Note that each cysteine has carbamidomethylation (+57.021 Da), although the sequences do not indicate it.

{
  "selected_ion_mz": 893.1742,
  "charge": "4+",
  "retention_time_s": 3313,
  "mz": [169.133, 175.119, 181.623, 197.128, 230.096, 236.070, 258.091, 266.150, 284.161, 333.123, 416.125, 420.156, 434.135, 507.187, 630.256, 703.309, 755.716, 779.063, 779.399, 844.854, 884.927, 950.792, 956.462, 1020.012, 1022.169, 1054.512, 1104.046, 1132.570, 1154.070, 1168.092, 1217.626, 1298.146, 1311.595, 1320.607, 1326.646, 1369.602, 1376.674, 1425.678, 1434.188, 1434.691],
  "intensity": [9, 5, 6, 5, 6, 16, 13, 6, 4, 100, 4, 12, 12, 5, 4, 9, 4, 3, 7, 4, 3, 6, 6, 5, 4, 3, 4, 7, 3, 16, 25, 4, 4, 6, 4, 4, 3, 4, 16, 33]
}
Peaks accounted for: 236.070 is y2, 333.123 is y3, 420.156 is y4, 507.187 is y5, 703.309 is y7, 1020.012 is b19^2, 1132.570 is b22^2, 1168.092 is b23^2, 779.063 is b23^3, 1217.626 is b24^2, 1376.674 is b27^2, 1434.188 is b28^2, 956.462 is b28^3, 1425.678 is b28-NH3^2, 169.133 is int VP-CO, 197.128 is int VP, 230.096 is int PC-CO, 258.091 is int PC, 266.150 is int PVS-H2O, 284.161 is int PVS, 434.135 is int CGTD, 779.399 is b23^3 iso1, 1434.691 is b28^2 iso1
Potential peptides:
- KVPLKLDSECSLQGGTTHSPGAAVCGTDPVSSPCG (confidence 0.90)
Chemical formula: C147H241N43O54S3
Calculated mass: 3568.6596 Da
Error: +2.3 ppm
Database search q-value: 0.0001
Measured neutral mass: 3568.668 Da
Order taken from the database: K1-S19, P20-A22, C25-T27, P29-V30, C34-G35

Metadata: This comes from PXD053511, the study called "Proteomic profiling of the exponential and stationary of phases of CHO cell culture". Species of origin: Cricetulus griseus. Sample conditions: strain: CHO-K1GS (non-antibody producing); material: cell pellet; medium: CD FortiCHO with 4 mM L-glutamine; treatment: cycloheximide before harvest; dose: 100 µg/ml for 5 min; time: 96 h (exponential phase). Digestion was done with trypsin. Instrument: Orbitrap Eclipse, HCD.